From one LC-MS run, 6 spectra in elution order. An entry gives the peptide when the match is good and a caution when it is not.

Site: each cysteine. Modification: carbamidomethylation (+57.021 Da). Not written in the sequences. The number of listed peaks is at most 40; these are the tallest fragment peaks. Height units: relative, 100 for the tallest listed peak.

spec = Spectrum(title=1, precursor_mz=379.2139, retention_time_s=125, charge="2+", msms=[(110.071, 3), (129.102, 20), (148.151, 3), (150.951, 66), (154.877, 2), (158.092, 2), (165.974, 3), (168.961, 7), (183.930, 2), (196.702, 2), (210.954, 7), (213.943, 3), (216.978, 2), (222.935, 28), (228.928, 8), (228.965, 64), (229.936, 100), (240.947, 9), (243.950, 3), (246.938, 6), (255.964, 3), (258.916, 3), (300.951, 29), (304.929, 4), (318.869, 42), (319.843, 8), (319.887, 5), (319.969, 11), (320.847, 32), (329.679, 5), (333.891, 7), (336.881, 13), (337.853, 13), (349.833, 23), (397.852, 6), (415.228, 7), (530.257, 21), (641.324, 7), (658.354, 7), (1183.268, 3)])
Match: VKDGPGGK [80%]
Fragment ions:
- y6, 530.26
- y1-18, 129.10
- y7-17, 641.32
- y5, 415.23
- y7, 658.35
- y7^2, 329.68

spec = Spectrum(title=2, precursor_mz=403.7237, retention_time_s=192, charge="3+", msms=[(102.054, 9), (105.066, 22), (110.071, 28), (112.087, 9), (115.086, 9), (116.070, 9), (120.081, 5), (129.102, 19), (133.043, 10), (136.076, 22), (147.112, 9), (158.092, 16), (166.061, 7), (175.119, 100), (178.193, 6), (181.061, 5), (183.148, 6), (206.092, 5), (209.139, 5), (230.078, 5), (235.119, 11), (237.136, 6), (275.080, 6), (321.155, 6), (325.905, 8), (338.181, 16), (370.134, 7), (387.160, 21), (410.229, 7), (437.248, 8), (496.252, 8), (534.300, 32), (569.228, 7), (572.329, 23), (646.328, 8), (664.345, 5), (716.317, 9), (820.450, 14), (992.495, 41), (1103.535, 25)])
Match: no confident match

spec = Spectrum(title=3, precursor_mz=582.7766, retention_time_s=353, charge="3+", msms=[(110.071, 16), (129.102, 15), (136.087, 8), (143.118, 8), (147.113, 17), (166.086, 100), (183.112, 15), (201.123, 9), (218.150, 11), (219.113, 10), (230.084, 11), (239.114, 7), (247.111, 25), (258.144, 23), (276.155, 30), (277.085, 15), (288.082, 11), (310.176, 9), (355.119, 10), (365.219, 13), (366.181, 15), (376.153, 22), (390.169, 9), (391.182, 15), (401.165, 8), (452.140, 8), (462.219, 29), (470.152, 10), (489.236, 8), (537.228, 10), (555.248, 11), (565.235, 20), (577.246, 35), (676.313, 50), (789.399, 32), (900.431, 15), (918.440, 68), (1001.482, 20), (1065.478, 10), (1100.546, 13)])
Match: no confident match

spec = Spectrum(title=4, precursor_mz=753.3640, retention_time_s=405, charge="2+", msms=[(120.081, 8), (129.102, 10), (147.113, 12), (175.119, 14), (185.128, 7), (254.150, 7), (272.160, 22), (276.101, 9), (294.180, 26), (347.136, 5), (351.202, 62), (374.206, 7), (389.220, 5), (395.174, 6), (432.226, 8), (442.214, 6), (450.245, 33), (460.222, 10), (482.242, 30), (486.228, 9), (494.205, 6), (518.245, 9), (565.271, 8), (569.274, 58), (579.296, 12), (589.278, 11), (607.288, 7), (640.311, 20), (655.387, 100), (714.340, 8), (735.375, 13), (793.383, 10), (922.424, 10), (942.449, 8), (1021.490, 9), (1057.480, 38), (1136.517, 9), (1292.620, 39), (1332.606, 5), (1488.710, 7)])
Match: unassigned

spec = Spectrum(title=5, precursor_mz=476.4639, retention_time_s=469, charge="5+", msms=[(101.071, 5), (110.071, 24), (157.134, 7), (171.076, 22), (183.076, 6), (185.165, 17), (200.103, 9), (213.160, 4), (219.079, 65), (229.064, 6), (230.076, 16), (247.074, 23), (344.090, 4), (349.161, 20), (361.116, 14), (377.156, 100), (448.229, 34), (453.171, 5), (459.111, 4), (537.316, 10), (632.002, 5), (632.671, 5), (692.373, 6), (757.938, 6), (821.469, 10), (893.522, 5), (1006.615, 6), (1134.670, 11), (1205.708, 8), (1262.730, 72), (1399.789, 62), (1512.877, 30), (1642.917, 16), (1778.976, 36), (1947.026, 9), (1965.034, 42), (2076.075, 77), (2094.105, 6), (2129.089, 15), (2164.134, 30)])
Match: unknown

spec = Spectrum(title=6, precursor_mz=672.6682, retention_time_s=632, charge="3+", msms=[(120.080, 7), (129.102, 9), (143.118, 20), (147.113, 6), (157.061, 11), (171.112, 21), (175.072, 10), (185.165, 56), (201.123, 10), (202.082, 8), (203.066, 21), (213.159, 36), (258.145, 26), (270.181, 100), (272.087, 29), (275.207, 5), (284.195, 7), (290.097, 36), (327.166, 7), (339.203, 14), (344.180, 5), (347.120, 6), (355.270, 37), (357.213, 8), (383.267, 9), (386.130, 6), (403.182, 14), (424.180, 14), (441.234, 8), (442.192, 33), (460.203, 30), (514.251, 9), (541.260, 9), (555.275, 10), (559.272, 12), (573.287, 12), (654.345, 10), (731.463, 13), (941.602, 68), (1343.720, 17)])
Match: no peptide assigned

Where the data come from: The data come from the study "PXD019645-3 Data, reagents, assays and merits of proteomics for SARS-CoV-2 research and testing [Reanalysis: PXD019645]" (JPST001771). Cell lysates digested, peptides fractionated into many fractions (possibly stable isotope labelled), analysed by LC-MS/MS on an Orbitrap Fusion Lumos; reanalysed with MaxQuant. The sample: material: cells. Proteins were cut into peptides with trypsin. For these measurements the instrument was Orbitrap Fusion Lumos.